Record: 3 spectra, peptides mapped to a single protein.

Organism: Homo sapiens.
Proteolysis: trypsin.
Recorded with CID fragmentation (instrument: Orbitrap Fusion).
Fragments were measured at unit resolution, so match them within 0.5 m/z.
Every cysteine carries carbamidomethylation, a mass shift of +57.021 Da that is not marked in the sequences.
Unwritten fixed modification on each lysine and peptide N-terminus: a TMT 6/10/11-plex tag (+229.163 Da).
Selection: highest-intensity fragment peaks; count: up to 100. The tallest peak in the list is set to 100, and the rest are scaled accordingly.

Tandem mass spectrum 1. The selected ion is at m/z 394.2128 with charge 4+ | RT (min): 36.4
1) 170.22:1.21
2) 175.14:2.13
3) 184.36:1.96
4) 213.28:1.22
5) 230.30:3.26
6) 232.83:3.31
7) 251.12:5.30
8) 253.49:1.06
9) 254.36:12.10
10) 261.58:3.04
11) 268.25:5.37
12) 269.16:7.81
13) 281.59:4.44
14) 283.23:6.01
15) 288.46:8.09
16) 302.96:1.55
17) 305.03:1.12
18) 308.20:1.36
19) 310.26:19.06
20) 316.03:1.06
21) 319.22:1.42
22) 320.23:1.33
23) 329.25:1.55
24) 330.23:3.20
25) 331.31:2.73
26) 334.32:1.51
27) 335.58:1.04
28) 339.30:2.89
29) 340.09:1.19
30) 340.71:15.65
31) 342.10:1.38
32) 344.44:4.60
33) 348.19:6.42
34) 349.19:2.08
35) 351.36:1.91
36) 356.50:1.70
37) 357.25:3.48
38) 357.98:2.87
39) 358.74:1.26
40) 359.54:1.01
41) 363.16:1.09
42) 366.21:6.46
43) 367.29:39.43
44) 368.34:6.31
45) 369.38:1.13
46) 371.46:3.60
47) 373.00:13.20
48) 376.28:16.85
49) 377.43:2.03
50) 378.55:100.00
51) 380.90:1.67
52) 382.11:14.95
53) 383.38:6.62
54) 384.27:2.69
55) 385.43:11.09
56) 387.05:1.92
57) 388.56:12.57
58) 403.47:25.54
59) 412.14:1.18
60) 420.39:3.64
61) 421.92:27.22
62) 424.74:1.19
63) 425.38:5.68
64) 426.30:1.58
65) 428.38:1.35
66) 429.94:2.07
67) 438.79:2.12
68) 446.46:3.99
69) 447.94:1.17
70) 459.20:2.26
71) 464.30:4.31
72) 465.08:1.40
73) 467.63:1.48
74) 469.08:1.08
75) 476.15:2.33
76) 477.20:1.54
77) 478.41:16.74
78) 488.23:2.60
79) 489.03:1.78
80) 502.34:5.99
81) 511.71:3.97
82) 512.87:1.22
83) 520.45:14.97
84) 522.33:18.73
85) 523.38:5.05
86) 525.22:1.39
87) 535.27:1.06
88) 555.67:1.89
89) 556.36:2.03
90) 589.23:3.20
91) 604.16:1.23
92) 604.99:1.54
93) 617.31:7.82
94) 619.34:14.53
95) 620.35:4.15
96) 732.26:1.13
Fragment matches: 175.14 = y1+ | 288.46 = y2+ or y7-NH3+++ | 310.26 = y5++ | 367.29 = b1+ | 368.34 = b1+ isotope | 403.47 = y10+++ | 421.92 = b5++ | 425.38 = y3+ | 426.30 = y3+ isotope | 464.30 = b2+ | 478.41 = b6++ | 520.45 = y8++ | 522.33 = y4+ | 523.38 = y4+ isotope | 619.34 = y5+ | 620.35 = y5+ isotope
Ranked matches: {"HPACM(+15.99)LPPHLR": "99%"}

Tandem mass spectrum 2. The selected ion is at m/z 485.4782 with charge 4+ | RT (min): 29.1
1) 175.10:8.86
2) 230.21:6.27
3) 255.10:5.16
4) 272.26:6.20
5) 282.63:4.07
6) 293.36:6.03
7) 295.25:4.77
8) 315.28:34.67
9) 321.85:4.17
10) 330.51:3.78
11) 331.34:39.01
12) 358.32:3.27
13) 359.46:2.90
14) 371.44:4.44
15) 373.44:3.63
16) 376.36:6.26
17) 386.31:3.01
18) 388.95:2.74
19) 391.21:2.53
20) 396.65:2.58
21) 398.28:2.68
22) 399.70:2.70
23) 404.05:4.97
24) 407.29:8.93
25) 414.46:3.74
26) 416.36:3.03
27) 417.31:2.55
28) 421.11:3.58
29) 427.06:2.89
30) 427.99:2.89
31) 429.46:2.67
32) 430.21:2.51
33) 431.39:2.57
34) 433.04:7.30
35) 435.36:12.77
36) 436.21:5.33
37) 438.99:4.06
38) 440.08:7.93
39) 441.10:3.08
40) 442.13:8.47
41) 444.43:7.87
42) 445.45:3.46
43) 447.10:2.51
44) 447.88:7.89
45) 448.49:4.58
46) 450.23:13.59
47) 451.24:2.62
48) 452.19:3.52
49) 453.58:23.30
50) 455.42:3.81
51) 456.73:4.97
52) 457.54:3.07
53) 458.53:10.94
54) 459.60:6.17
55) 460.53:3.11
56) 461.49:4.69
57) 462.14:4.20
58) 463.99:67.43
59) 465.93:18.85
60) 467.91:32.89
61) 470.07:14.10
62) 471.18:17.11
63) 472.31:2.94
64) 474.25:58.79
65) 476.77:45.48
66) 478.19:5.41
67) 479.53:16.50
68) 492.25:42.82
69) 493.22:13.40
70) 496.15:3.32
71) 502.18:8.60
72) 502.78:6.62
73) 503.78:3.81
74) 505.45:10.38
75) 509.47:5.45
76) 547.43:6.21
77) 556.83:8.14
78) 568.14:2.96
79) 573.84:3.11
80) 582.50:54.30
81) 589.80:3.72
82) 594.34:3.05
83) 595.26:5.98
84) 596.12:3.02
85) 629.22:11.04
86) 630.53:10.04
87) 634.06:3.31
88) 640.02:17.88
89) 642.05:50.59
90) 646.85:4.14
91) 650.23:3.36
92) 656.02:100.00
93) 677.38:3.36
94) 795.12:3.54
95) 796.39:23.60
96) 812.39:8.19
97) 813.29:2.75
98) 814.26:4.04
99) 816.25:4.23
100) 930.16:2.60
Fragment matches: 175.10 = y1+ | 272.26 = y2+ | 315.28 = y5++ | 331.34 = b3++ | 386.31 = b1+ | 435.36 = y3+ | 465.93 = y8++ | 474.25 = y4-H2O+ | 492.25 = y4+ | 493.22 = y4+ isotope | 505.45 = b6++ | 556.83 = b12+++ | 582.50 = b8++ | 629.22 = y5+ | 640.02 = y11++ | 656.02 = b9++
Ranked matches: {"RCDTCSPGFHGYPR": "99%"}

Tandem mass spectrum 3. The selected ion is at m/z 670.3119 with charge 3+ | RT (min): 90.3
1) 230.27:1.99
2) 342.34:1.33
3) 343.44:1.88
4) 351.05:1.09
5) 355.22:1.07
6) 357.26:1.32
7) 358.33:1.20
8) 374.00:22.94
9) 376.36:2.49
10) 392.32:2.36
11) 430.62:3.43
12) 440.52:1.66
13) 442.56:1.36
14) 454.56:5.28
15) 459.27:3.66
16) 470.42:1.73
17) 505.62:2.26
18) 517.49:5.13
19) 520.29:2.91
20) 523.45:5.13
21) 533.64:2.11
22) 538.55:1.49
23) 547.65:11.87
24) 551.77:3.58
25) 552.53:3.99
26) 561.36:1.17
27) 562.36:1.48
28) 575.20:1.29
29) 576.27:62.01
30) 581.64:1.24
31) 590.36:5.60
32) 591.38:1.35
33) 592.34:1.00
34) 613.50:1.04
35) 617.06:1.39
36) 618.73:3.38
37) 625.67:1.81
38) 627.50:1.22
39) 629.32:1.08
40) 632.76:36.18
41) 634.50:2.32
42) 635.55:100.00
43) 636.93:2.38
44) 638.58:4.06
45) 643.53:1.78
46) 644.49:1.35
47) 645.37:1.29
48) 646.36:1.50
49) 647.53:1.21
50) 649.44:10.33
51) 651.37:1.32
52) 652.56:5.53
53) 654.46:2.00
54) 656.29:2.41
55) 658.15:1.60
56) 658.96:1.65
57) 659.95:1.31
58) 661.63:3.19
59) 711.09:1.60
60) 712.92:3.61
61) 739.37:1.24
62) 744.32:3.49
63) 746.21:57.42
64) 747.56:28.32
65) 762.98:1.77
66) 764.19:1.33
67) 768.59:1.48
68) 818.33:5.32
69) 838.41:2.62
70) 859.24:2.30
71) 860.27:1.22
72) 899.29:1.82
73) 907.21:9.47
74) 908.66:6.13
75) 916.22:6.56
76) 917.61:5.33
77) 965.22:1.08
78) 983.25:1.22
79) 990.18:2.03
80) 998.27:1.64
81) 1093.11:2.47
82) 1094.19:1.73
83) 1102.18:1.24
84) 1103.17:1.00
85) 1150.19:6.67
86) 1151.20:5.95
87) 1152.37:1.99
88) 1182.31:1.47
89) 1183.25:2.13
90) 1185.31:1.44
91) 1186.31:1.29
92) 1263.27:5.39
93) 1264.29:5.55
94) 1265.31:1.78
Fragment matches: 374.00 = y3-H2O+ | 547.65 = b7++ | 551.77 = y9++ | 632.76 = b9++ | 649.44 = y5+ | 661.63 = y11++ | 744.32 = b5+ | 746.21 = y6+ | 859.24 = y7+ | 860.27 = y7+ isotope | 907.21 = b6+ | 916.22 = y8+ | 1150.19 = b8+ | 1151.20 = b8+ isotope | 1263.27 = b9+
Ranked matches: {"ECAPGYWGLPEQGCR": "99%"}

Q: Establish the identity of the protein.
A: Laminin subunit alpha-5 (LAMA5, O15230).